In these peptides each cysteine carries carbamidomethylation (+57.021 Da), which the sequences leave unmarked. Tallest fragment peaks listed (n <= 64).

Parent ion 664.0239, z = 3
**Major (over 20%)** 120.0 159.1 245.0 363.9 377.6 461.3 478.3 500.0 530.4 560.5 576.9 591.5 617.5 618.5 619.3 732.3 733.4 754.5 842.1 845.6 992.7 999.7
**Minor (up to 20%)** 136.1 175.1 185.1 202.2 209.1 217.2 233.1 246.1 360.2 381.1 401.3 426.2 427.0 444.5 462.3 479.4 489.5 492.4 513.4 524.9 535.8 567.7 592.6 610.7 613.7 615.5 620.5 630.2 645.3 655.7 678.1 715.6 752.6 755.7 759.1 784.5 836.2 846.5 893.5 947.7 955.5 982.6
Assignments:
- y1, 175.1
- y3, 360.2
- y4, 461.3
- y5, 560.5
- y6, 617.5
- y7, 732.3
- y8, 845.6
- y9, 992.7
- b2, 209.1
- b5, 478.3
- b6, 591.5
- b7, 754.5
- b9(2+), 500.0
- b11(2+), 630.2
- immonium F, 120.0
- immonium Y, 136.1
- y4 M+1, 462.3
- b6 M+1, 592.6
- y6 M+1, 618.5
- b7 M+1, 755.7
- y8 M+1, 846.5
Best match: AHGLVLYPFFLDGVTGQR (prob. 99%)
Modifications: none | Formula: C94H140N24O24 | Cleavages seen: 12 of 17 | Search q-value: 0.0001

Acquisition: The biological source of the sample is Methylorubrum extorquens PA1. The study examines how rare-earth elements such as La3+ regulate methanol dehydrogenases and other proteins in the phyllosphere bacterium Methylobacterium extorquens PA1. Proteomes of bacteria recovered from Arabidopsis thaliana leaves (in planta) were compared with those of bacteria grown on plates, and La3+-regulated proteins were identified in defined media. Sample conditions: strain: PA1; material: bacterial cells. The digest was prepared with trypsin. The fragmentation method was HCD, and the measurements were made on Orbitrap Fusion. Low-resolution MS/MS; allow 0.5 m/z on fragment masses.